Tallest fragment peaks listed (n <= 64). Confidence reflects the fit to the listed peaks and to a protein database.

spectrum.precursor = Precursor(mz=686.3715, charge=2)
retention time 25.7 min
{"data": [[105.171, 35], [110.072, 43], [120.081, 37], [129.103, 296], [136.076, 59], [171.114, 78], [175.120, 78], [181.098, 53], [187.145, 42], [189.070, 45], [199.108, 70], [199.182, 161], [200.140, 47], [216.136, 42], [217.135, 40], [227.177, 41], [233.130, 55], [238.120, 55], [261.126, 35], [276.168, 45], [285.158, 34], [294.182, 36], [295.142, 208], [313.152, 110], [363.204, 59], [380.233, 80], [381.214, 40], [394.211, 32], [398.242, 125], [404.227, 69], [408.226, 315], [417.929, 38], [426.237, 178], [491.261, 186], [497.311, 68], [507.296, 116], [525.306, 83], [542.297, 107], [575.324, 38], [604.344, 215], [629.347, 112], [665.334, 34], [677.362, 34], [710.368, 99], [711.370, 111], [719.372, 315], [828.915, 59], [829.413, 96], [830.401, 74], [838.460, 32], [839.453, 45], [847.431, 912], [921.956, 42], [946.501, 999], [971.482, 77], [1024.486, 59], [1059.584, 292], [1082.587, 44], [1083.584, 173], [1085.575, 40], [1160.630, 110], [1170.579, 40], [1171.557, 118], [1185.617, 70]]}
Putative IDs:
1. GGPTLVQDISGATR (prob. 99%)
Formula: C57H98N18O21; Calculated mass: 1370.7154 Da; Bond coverage: 11 of 13; From protein: Carboxypeptidase, regulatory domain protein (DEACI_0243, A0A8S0XUP0); Position in protein: 207-220; Measured neutral mass: 1370.728 Da; Peptide ends: one end was not made by the enzyme; Order not shown by the fragments: G11-A12
Peak labels: int. PT-CO 171.114, y1 175.120, int. PT-H2O 181.098, int. PT 199.108, y2 276.168, a4 285.158, b4-H2O 295.142, b4 313.152, a5 398.242, y4 404.227, b5-H2O 408.226, b5 426.237, y5 491.261, a6 497.311, b6-H2O 507.296, b6 525.306, y6 604.344, y12^2 629.347, p-H2O^2 677.362, y7 719.372, y8-H2O 829.413, y8-NH3 830.401, y8 847.431, y9 946.501, y10 1059.584, y11 1160.630

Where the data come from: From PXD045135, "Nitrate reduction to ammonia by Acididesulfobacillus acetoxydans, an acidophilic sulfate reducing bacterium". Taxonomy: Acididesulfobacillus acetoxydans. Enzyme used for proteolysis: trypsin. Acquired on Orbitrap Exploris 480 with HCD.